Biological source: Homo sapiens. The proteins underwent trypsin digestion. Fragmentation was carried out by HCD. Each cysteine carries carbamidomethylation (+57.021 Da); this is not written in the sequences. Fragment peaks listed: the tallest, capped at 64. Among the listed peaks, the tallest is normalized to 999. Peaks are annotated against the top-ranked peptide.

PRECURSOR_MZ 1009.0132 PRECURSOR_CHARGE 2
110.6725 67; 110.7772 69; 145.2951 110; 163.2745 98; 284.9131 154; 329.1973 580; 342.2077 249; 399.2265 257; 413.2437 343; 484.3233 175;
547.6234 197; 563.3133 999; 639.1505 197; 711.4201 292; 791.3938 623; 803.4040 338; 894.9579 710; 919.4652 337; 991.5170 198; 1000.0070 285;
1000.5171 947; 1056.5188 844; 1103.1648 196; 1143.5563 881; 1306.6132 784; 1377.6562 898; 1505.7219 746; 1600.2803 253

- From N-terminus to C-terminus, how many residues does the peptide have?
  18 residues in total.

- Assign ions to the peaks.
  y3 +GPR 329.1973; y5 +PH 563.3133; y7 +NN 791.3938; y8 +Q 919.4652; y9 +H 1056.5188; y10 +S 1143.5563; y11 +Y 1306.6132; y12 +A 1377.6562; y13 +Q 1505.7219; y16^2+ +LAV 894.9579; b3 +LDL 342.2077; b4 +A 413.2437; b7 +VQA 711.4201; p-H2O^2+ 1000.0070; p-NH3^2+ 1000.5171; int(DLAV) 399.2265

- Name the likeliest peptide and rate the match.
  LDLAVQAYSHQNNPHGPR, probability 0.99

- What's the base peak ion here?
  Assignment for m/z 563.3133: y5, i.e. the last 5 residues (PHGPR), charge 1+.

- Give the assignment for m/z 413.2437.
  The ion b4 accounts for m/z 413.2437: the first 4 residues (LDLA), charge 1+.